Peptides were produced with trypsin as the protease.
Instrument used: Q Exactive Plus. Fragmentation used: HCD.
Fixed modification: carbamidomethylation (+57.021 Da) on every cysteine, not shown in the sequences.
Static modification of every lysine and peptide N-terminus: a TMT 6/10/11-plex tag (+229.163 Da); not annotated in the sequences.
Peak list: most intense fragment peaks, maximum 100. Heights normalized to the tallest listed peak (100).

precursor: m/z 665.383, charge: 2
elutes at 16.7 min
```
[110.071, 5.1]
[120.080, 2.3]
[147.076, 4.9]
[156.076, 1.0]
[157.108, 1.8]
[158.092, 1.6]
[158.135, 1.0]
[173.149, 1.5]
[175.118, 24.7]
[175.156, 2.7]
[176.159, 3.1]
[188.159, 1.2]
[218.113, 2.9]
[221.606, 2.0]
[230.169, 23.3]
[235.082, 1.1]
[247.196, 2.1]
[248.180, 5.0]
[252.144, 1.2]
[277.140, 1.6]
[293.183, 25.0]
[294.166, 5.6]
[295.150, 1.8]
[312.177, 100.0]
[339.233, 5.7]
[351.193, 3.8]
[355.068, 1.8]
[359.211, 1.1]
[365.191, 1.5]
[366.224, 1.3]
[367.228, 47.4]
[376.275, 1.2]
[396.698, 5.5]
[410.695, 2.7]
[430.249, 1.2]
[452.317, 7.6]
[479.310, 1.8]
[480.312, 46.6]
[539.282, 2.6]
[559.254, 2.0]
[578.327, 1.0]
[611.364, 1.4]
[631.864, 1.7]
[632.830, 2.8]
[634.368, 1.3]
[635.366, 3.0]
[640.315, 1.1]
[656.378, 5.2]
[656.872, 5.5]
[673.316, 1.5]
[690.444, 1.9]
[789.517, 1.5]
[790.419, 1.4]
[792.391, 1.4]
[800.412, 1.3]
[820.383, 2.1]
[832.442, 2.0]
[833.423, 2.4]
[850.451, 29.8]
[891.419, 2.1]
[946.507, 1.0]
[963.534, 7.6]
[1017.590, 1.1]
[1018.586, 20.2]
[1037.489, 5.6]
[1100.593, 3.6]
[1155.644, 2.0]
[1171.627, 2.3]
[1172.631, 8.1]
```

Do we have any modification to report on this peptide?
None.

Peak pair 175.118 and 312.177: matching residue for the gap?
The difference is 137.059, which corresponds to histidine (H), residue mass 137.059.

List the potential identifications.
HIPIVNDHR
Posterior probability: 0.99

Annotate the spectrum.
immonium H 110.071
y1-H2O 157.108
y1-NH3 158.092
y1 175.118
intact tag 230.169
y2-H2O 294.166
y2-NH3 295.150
y2 312.177
a1 339.233
b1 367.228
a2 452.317
b2 480.312
int. PIVND 539.282
b8++ 578.327
y5 640.315
p-H2O++ 656.378
p-NH3++ 656.872
b4 690.444
b5 789.517
y7-H2O 832.442
y7-NH3 833.423
y7 850.451
y8-NH3 946.507
y8 963.534
b7 1018.586
b8 1155.644

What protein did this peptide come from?
CBS domain-containing protein (DQK91_06925, A0A6P1ZLU2), residues 35 to 43.